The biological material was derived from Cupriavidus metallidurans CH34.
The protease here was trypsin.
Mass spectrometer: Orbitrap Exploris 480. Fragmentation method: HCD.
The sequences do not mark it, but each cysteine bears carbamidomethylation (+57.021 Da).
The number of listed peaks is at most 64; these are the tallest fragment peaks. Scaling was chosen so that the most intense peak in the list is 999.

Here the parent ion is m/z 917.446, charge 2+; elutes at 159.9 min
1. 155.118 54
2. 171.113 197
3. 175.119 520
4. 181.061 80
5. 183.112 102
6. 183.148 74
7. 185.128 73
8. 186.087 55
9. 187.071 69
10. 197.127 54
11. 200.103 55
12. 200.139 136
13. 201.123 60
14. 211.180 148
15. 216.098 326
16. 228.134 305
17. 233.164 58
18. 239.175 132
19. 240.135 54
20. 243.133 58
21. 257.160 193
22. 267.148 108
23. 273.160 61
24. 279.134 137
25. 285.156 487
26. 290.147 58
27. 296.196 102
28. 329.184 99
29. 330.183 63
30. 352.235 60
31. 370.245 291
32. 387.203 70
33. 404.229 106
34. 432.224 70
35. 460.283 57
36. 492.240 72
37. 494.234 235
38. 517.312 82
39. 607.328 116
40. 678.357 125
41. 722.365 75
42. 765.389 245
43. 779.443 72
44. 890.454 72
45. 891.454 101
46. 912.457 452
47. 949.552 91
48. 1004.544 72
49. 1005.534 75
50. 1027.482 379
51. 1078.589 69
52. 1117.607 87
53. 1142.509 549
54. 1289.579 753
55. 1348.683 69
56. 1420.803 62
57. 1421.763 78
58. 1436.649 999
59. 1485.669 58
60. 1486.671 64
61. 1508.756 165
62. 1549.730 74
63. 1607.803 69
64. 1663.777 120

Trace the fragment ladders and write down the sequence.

The precursor's neutral mass is 1832.877 Da, given m/z 917.446 and charge 2+.

The y-ion series, read from the C-terminus, with a start of 19.018 (water plus a proton):
y1 175.119: +156.101 = R
y2 290.147: +115.028 = D
y4 494.234: +204.087 = a gap that may be F + G (this step gives no order)
y6 678.357: +184.123 = a gap that may be A + L/I (this step gives no order)
y7 765.389: +87.032 = S
y8 912.457: +147.068 = F
y9 1027.482: +115.025 = D
y10 1142.509: +115.027 = D
y11 1289.579: +147.070 = F
y12 1436.649: +147.070 = F
y13 1549.730: +113.081 = L/I
y? 1663.777: +114.047 = a gap consistent with N, or G + G
Taking the last y ion from MH+ leaves 170.11 = a gap that may be A + V, or G + L/I (this step gives no order)

b ions: N-terminus first, starting mass one proton (1.007):
b2 171.113: +170.106 = a gap that may be A + V, or G + L/I (this step gives no order)
b3 228.134: +57.021 = G
b4 285.156: +57.022 = G

Result: (170.106 Da)GGLFFDDFS(184.123 Da)(204.087 Da)DR, incomplete where a mass is shown. I and L are not distinguished.

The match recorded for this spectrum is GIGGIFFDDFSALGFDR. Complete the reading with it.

170.106 Da is GI, whose residues add up to 170.106.
184.123 Da is AL, whose residues add up to 184.121.
204.087 Da is GF, whose residues add up to 204.090.
Total: 1832.873 Da calculated, 1832.877 Da from the precursor.

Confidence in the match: 0.99
Fragment assignments: 175.119 = y1 | 290.147 = y2 | 494.234 = y4 | 678.357 = y6 | 765.389 = y7 | 912.457 = y8 | 1027.482 = y9 | 1142.509 = y10 | 1289.579 = y11 | 1436.649 = y12 | 1549.730 = y13 | 1663.777 = y15 | 171.113 = b2 | 228.134 = b3 | 285.156 = b4 | 267.148 = b4-H2O | 200.139 = a3 | 257.160 = a4 | 185.128 = int. AL | 329.184 = int. SALG